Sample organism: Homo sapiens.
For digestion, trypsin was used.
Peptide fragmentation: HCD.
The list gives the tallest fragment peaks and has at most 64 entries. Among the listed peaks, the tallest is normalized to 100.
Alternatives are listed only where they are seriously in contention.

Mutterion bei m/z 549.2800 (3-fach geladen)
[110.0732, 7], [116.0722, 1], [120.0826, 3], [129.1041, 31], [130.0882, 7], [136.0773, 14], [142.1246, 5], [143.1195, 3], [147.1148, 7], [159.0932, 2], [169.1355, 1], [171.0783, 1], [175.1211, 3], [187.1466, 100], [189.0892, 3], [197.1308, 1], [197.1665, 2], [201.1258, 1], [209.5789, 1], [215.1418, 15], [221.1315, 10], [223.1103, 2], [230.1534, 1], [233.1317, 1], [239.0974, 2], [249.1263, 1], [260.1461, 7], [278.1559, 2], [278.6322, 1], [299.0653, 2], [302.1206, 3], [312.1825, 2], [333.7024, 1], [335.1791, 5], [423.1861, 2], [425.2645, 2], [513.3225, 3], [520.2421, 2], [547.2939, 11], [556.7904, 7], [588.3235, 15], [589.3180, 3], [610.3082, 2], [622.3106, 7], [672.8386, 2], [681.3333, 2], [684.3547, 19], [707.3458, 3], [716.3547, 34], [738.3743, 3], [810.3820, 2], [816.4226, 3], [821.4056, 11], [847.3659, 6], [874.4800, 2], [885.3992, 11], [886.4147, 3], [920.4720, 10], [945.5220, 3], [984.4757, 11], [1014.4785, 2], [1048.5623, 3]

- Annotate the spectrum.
  147.1148 → y(1) +K
278.1559 → y(2) +M
335.1791 → y(3) +G
610.3082 → y(5) +FQ
738.3743 → y(6) +Q
885.3992 → y(7) +M[Oxidation]
984.4757 → y(8) +V
556.7904 → y(9)++ +K
622.3106 → y(10)++ +M
672.8386 → y(11)++ +T
716.3547 → y(12)++ +S
215.1418 → b(2) +TI
129.1041 → y(1)-H2O
130.0882 → y(1)-NH3
260.1461 → y(2)-H2O
821.4056 → y(7)-CH4SO
920.4720 → y(8)-CH4SO
684.3547 → y(12)-CH4SO++
707.3458 → y(12)-H2O++
197.1308 → b(2)-H2O
187.1466 → a(2)
171.0783 → ST-H2O internal
189.0892 → ST internal
201.1258 → IS internal
120.0826 → Imm-F

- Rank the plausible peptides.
  #1 TISTMKVM[Oxidation]QFQGMK	confident

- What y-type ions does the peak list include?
  y1, y2, y3, y5, y6, y7, y8, y9, y10, y11 and y12.

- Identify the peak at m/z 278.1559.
  m/z 278.1559 = y(2); the last 2 residues (MK), charge 1+.